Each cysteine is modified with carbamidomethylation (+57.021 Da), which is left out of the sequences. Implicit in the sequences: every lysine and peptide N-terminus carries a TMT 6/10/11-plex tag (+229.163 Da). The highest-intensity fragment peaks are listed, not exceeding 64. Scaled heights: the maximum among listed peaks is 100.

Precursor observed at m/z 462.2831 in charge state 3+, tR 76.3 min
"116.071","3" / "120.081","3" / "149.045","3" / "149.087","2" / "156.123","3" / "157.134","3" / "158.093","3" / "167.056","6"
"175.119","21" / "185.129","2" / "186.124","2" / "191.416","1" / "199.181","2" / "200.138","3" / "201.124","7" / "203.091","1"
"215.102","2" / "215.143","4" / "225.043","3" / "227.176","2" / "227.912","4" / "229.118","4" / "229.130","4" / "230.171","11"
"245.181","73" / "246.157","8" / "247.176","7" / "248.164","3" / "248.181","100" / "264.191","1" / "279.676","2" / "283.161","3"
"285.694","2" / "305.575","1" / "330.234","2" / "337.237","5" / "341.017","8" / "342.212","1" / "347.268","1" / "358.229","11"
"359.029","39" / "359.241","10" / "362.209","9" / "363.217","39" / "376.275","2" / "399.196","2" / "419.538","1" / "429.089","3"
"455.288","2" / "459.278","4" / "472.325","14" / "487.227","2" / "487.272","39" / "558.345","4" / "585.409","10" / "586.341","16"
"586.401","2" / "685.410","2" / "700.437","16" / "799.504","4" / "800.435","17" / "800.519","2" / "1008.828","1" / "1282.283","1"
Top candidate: QEVVDLLLAR
Probability: 0.99
Other contenders: none
Formula: C59[13C]4H110N15[15N]O18
Monoisotopic mass: 1383.8289 Da
Precursor mass error: -1.0 ppm
Share of listed intensity explained: 35%
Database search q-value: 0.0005
Source protein: Ankyrin repeat and KH domain-containing protein 1 (ANKHD1, Q8IWZ3)
Protein positions: 1135-1144
Taxon: Homo sapiens
Neutral mass: 1383.827 Da
Order not fixed by the main ion series: none
Annotation:
y(1) 175.119
y(2) 246.157
y(3) 359.241
y(4) 472.325
y(5) 585.409
y(6) 700.437
y(7) 799.504
b(1) 358.229
b(2) 487.272
b(3) 586.341
b(4) 685.410
b(5) 800.435
y(1)-NH3 158.093
y(2)-NH3 229.130
y(3)-NH3 342.212
a(1) 330.234
a(2) 459.278
a(3) 558.345
internal DLLL 455.288
intact tag 230.171

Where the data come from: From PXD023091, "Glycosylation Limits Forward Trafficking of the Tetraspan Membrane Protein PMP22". Sample species: Homo sapiens. The sample: strain: HEK293; material: cell lysate; treatment: anti-myc co-immunoprecipitation (PMP22 bait); extract: anti-myc immunoprecipitate; method: TMT 6-plex, MudPIT LC-MS/MS. enzyme=trypsin. Fragment ions were generated by HCD.